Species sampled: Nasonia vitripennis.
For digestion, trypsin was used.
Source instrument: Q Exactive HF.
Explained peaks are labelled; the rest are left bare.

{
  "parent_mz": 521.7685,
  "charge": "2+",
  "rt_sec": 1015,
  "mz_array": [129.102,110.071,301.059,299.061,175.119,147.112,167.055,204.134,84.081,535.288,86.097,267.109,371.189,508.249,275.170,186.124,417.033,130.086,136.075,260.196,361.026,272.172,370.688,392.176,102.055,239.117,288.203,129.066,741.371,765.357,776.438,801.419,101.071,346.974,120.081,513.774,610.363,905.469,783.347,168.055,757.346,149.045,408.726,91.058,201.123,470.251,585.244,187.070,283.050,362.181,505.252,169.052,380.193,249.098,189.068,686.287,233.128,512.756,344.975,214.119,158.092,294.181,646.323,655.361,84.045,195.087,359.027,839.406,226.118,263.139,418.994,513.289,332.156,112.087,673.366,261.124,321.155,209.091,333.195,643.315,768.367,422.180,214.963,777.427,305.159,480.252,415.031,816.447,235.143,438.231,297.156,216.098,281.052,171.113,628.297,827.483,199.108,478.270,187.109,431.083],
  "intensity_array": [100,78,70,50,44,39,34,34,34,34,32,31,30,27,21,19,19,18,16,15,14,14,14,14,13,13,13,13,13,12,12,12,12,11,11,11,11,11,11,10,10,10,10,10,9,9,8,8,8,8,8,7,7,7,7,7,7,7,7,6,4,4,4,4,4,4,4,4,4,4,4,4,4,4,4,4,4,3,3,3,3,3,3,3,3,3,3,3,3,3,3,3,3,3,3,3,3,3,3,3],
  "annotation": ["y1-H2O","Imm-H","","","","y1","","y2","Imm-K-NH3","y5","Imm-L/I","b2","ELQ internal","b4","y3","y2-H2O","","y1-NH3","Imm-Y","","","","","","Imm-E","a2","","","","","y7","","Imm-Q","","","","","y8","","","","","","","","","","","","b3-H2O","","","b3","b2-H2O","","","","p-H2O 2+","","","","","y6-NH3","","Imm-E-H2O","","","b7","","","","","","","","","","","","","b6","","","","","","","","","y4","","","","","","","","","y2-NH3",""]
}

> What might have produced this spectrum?
HELQPYAGK
Assignment confidence: 0.99

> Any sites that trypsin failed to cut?
There are none.